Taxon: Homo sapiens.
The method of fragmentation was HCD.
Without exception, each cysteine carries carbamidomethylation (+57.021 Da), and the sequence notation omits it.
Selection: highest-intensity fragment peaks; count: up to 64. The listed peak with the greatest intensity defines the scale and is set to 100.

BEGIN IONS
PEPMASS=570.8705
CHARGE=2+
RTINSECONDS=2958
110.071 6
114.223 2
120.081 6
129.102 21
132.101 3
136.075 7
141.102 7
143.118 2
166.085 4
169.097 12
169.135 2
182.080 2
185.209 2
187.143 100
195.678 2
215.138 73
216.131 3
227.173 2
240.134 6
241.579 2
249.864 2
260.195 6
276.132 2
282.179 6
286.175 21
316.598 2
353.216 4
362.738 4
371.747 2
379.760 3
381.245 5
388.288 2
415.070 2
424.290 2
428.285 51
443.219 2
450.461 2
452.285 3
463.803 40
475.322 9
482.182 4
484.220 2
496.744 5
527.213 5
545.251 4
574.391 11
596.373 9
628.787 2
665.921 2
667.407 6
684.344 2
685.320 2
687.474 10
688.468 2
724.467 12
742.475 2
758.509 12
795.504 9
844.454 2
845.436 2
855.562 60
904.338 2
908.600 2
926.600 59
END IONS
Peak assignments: 132.101 y1 +L, 260.195 y2 +K, 388.288 y3 +K, 475.322 y4 +S, 574.391 y5 +V, 687.474 y6 +L, 758.509 y7 +A, 379.760 y7 2+, 855.562 y8 +P, 428.285 y8 2+, 926.600 y9 +A, 463.803 y9 2+, 215.138 b2 +TI, 286.175 b3 +A, 187.143 a2, 141.102 internal-AP-CO, 169.097 internal-AP, 240.134 internal-APA, 282.179 internal-IAP, 353.216 internal-IAPA, 381.245 internal-PALV, 596.373 internal-PALVSK
Suggested sequence: TIAPALVSKKL, 99%
Calculated mass: 1139.7278 Da
Explained intensity: 77%
Cleavages seen: 9 of 10